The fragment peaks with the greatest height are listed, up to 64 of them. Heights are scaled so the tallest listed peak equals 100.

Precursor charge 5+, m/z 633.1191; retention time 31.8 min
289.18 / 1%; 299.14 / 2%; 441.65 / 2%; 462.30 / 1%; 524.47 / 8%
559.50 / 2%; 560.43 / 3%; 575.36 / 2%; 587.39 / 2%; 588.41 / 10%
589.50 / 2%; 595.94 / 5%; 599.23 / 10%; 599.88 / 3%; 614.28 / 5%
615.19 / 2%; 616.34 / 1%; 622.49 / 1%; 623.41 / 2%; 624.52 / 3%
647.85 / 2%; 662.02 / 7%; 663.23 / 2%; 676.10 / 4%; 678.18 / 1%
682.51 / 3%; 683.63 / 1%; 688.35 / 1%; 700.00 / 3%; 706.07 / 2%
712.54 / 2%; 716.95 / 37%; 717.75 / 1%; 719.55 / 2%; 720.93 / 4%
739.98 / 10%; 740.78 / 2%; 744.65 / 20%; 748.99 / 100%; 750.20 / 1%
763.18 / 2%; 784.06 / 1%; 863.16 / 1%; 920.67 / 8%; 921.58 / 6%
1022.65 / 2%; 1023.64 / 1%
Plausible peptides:
* GLQYLLEKGDYKDNSDFGAPHPQVQSVR | 99%
Modifications: none
Elemental formula: C140H213N39O45
Explained intensity: 18%
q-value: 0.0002
Species: Rattus norvegicus
Precursor neutral mass: 3160.559 Da
Residues the ladder does not order: G1-Q3, Y4-K8, Y11-D16, F17-A19, P20-Q23, V24-R28
Fragment annotation: 299.14 is b3 | 524.47 is y9 2+ | 559.50 is b10 2+ | 588.41 is y5 | 589.50 is y5 isotope | 662.02 is y12 2+ | 720.93 is y19 3+ | 739.98 is y20 3+ | 920.67 is b16 2+

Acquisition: Organism(s): Rattus norvegicus. Retina proteins trypsin-digested, C18 cleanup; nanoLC (bioZen Peptide XB-C18, 15 cm, 100 min gradient) on LTQ Orbitrap Velos Pro, data-dependent acquisition, Orbitrap MS1 at 60,000, ion-trap CID MS/MS; label-free spectral counting. Sample conditions: strain: Brown Norway; material: retina. Proteolysis was carried out with trypsin. The data come from LTQ Orbitrap Velos. MS2 resolution: low (0.5 m/z tolerance).